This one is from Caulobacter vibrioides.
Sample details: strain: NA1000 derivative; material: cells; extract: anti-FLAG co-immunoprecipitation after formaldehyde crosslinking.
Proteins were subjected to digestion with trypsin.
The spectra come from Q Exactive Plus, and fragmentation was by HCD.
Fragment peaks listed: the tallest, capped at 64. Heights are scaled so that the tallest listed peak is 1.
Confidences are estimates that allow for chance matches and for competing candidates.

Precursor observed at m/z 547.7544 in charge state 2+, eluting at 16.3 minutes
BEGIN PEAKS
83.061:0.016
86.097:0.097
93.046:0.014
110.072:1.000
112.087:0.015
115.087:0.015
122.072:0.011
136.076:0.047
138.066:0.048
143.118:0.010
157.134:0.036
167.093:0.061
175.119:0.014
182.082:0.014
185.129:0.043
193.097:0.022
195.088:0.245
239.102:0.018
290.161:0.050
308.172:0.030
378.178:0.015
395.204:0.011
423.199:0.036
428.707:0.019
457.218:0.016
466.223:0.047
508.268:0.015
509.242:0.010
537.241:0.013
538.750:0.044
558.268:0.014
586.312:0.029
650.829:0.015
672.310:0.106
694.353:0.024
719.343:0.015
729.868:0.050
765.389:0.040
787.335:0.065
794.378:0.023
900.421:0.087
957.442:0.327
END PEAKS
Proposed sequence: HGLDNYRGY
Certainty: high, 99%
Modifications: none; Calculated monoisotopic mass: 1093.4941 Da; Mass error: +0.1 ppm; Share of listed intensity explained: 82%; Bonds covered: 8 of 8; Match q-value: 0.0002; Protein: Lysozyme C (LYZ, P00698); Observed mass: 1093.494 Da; Termini: one end was not made by the enzyme
Assigned peaks: immonium L/I (86.097), immonium H (110.072), immonium R-NH3 (112.087), immonium Y (136.076), a(2) (167.093), y(1) (182.082), b(2) (195.088), y(2) (239.102), b(3)-H2O (290.161), b(3) (308.172), y(3)-NH3 (378.178), y(3) (395.204), b(4) (423.199), b(7)++ (428.707), b(8)++ (457.218), b(5) (537.241), p-H2O++ (538.750), y(4) (558.268), y(5) (672.310), y(6) (787.335), y(7) (900.421), y(8) (957.442)